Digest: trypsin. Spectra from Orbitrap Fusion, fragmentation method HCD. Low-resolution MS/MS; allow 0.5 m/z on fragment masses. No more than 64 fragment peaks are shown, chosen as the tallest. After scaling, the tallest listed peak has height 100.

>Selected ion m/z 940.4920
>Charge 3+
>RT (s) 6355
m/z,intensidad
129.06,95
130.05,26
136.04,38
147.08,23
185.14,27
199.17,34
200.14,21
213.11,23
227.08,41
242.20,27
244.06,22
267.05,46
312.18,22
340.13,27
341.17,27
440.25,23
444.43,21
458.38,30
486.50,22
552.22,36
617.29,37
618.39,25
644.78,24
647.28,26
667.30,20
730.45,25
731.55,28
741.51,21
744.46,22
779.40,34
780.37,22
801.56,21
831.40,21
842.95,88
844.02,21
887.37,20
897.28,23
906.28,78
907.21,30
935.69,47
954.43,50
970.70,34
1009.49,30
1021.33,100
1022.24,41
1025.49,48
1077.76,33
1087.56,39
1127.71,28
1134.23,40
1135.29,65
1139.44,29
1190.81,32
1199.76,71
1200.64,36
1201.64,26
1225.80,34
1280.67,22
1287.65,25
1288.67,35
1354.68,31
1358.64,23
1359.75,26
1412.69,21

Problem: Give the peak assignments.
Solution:
147.08: y1+ +K
617.29: y5+
730.45: y6+ +I
1087.56: y9+ +DEL
1200.64: y10+ +L
1287.65: y11+ +S
1358.64: y12+ +A
906.28: y16++
970.70: y17++ +E
1021.33: y18++ +T
1077.76: y19++ +I
552.22: b4+
779.40: b6+ +NI
1009.49: b8+ +TE
731.55: b12++
129.06: y1-H2O+
801.56: b14-H2O++
267.05: a2+
136.04: immonium Y
780.37: b6+ M+1
1201.64: y10+ M+1

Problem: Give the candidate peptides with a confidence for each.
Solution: MYKENITEPEILASLDELIGRWAK
Assignment confidence: very strong, 99%
Competing matches: none close

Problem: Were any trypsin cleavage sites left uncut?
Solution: 2 found, after K3 and R21.

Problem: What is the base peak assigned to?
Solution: m/z 1021.33, ion y18++, the last 18 residues (TEPEILASLDELIGRWAK), charge 2+.

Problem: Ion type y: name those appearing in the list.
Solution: y1, y5, y6, y9, y10, y11, y12, y16, y17, y18 and y19.

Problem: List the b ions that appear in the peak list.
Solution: b4, b6, b8 and b12.